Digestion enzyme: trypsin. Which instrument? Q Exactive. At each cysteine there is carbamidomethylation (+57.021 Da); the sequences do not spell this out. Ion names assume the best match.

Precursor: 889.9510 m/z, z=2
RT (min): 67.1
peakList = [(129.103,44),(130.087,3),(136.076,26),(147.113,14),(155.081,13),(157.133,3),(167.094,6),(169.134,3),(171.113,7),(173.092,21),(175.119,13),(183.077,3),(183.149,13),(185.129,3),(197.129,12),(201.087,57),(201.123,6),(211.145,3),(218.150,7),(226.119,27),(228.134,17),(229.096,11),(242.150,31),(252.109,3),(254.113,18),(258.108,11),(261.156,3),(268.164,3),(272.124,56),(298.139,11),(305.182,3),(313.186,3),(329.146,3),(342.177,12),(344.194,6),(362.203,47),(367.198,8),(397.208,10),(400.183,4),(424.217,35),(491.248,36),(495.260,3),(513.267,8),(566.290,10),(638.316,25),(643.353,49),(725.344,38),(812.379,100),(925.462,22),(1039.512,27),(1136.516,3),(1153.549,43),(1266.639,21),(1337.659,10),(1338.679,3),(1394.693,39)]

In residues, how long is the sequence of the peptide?
18 residues long.

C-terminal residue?
Lysine, i.e. K.

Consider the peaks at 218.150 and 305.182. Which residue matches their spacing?
A residue mass of 87.032, that of serine (S), matches the observed gap of 87.032.

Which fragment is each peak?
147.113  y1 +K
218.150  y2 +A
305.182  y3 +S
362.203  y4 +G
491.248  y5 +E
638.316  y6 +F
725.344  y7 +S
812.379  y8 +S
925.462  y9 +I
1039.512  y10 +N
1153.549  y11 +N
1266.639  y12 +L
1337.659  y13 +A
1394.693  y14 +G
201.087  b2 +EA
272.124  b3 +A
513.267  b6 +LGA
129.103  y1-H2O
130.087  y1-NH3
201.123  y2-NH3
344.194  y4-H2O
1136.516  y11-NH3
183.077  b2-H2O
254.113  b3-H2O
367.198  b4-H2O
424.217  b5-H2O
495.260  b6-H2O
173.092  a2
157.133  internal-AL-CO
171.113  internal-LG
185.129  internal-AL
228.134  internal-LN
242.150  internal-ALG
313.186  internal-AALG
342.177  internal-LNN

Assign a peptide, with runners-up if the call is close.
EAALGALNNISSFEGSAK
Confidence in the match: 99%